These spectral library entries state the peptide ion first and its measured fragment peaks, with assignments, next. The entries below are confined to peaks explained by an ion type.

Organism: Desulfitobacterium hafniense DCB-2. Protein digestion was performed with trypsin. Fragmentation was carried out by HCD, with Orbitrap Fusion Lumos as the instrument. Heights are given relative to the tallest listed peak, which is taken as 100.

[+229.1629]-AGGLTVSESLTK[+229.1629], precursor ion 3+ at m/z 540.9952
102.06 6 immonium E
173.13 12 internal TV-28
189.09 7 internal SE-28
199.07 8 internal SE-18
201.13 3 internal TV
217.08 11 internal SE
230.17 28 tag ion
286.11 15 internal SES-18
301.21 4 b1
304.12 4 internal SES
330.22 3 y4-18(2+)
358.23 7 b2
376.28 43 y1
415.25 23 b3
459.32 4 y2-18
477.33 100 y2
500.34 16 a4
528.34 50 b4
572.40 4 y3-18
590.41 23 y3
601.39 11 a5
611.38 48 b5-18
629.39 86 b5
659.44 8 y4-18
677.45 30 y4
700.46 10 a6
710.45 7 b6-18
728.46 28 b6
788.48 4 y5-18
797.48 18 b7-18
806.49 8 y5
815.49 14 b7
875.51 5 y6-18
893.52 11 y6
916.54 3 a8
944.53 7 b8
1013.55 17 b9-18
1031.57 5 b9
Match confidence: 99%